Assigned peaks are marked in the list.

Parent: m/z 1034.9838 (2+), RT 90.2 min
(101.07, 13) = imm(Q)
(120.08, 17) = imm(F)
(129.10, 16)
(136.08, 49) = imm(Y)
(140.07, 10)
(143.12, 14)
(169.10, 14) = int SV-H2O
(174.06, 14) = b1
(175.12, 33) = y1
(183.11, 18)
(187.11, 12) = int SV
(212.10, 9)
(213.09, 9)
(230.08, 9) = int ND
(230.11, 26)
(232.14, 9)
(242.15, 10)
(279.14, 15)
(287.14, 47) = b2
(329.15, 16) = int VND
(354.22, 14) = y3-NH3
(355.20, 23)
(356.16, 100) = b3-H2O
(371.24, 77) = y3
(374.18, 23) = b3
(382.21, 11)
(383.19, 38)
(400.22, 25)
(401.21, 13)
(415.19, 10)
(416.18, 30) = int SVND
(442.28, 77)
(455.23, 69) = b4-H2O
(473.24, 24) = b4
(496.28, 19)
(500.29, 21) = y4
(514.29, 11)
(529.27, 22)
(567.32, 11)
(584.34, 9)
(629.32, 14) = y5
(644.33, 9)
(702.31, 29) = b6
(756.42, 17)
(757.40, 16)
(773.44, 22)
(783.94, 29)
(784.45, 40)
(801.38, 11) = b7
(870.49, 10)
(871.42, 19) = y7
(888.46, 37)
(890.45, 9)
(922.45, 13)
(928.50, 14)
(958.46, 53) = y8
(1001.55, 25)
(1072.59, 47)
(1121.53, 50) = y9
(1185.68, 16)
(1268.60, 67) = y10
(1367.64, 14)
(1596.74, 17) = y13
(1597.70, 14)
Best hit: (ac)-MLSVNDVFYSNQEEPVR (confidence 99%)
Molecular formula: C90H137N23O31S; Calculated monoisotopic mass: 2067.9572 Da; Precursor error: -2.0 ppm; Explained intensity: 53%; Cleavages seen: 13 of 16; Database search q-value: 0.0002; Order not fixed by the main ion series: N5-D6, N11-Q12, P15-V16

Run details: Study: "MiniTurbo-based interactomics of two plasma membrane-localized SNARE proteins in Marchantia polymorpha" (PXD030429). Sample from Marchantia polymorpha. Enzymatic digestion was performed using trypsin. Fragmentation by HCD; spectra measured on Q Exactive.